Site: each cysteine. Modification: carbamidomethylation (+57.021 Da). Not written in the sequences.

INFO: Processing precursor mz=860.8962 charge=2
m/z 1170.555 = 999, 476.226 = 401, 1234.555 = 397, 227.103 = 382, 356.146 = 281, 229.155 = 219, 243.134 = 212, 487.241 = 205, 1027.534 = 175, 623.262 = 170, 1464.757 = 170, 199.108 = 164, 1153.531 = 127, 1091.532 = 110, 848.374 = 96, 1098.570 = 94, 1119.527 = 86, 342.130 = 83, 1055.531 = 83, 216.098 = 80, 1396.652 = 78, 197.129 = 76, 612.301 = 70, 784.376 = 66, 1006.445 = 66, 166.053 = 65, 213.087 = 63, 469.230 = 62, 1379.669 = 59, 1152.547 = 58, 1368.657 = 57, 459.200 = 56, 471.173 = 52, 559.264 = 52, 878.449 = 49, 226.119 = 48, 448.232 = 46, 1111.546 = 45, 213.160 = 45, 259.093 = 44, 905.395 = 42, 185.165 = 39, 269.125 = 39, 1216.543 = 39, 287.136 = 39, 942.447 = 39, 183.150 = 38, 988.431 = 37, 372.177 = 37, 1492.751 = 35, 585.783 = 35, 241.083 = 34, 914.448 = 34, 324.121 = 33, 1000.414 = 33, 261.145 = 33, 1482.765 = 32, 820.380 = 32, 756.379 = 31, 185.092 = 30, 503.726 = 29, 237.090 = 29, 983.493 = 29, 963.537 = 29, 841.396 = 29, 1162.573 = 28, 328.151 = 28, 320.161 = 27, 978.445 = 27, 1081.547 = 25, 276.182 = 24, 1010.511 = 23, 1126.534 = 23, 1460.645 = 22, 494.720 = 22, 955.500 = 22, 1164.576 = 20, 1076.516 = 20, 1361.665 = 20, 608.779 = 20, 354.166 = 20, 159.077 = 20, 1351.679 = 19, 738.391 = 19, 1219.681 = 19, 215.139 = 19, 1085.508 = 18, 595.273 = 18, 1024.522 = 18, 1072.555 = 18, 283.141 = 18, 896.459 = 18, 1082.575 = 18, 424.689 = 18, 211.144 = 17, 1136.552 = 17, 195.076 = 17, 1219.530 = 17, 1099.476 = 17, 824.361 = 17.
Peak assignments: y2 (261.145); y4 (487.241); b4 (476.226); b5 (623.262); b7 (848.374); b7^2 (424.689); b8 (905.395); b9 (1006.445); b9^2 (503.726); b10 (1119.527); b11 (1234.555); b13 (1460.645); y2-H2O (243.134); y3-H2O (372.177); y4-H2O (469.230); b4-NH3 (459.200); b5-CH4SO (559.264); b7-CH4SO (784.376); b8-CH4SO (841.396); b9-CH4SO (942.447); b9-H2O (988.431); b9-H2O^2 (494.720); b10-CH4SO (1055.531); b11-CH4SO (1170.555); b11-H2O (1216.543); b11-H2O^2 (608.779); b13-CH4SO (1396.652); a2 (276.182); a4 (448.232); a7 (820.380); a9 (978.445); a10 (1091.532); internal-QGT-H2O (269.125); internal-PQG (283.141); internal-QGT (287.136); internal-DPE-H2O (324.121); internal-DPE (342.130); internal-PEE (356.146); internal-DPEE (471.173); internal-PQGTLD (612.301)
Leading candidate: RFGDM[Oxidation]PQGTLDPEEL
Match confidence: secure
Molecular formula: C73H113N19O27S; Precursor error: +0.3 ppm; Explained intensity: 59%; Bond coverage: 8 of 14; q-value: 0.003; Neutral mass: 1719.778 Da

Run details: Source organism: Caenorhabditis elegans. Enzyme: chymotrypsin.